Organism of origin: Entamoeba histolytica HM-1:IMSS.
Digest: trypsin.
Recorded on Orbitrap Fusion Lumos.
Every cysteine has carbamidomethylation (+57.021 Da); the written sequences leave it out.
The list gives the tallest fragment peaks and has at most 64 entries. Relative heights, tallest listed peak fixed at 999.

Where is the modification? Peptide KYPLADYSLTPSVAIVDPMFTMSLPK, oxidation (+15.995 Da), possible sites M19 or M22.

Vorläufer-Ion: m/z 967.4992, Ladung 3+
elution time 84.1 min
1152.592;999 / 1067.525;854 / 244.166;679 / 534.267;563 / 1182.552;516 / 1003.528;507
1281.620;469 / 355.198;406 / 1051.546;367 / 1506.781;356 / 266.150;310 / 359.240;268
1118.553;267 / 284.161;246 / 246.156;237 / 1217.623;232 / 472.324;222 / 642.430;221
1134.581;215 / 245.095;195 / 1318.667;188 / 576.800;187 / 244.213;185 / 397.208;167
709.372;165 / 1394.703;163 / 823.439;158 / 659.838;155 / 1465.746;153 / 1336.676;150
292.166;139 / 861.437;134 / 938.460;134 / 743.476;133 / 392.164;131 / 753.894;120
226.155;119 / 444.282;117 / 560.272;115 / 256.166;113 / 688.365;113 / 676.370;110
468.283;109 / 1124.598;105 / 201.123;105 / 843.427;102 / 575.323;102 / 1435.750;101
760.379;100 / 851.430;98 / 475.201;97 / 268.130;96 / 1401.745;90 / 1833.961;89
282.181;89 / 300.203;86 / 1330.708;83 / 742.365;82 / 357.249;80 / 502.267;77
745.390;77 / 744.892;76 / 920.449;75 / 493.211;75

Modified at M19: KYPLADYSLTPSVAIVDPM(+15.99)FTMSLPK. Putting the modification on M19 matches y5 at 575.323, y6 at 676.370 and y7 at 823.439; putting it on M22 does not.

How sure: 0.99
Fragment ions:
int SL	201.12
y2-18	226.16
y2	244.17
int PM(+15.99)	245.10
int PSV-18	266.15
int PLA	282.18
int PSV	284.16
b2	292.17
int PSVA	355.20
y3	357.25
int PM(+15.99)F	392.16
int PLAD	397.21
y4	444.28
int PSVAI	468.28
int PM(+15.99)FT	493.21
y9-64^2	502.27
y9^2	534.27
int PLADY	560.27
y5	575.32
b10^2	576.80
b12-18^2	659.84
y6	676.37
b6	688.37
b13-18^2	709.37
b14-18^2	744.89
b14-18^2 M+1	745.39
b14^2	753.89
y7	823.44
b7	851.43
b8-18	920.45
b8	938.46
y9-64	1003.53
b9	1051.55
y9	1067.53
y10-64	1118.55
a10	1124.60
b10-18	1134.58
b10	1152.59
y10	1182.55
y11-64	1217.62
y11	1281.62
b12-18	1318.67
y12-64	1330.71
b12	1336.68
y12	1394.70
y13-64	1401.75
b13	1435.75
y13	1465.75
b14	1506.78
b17	1833.96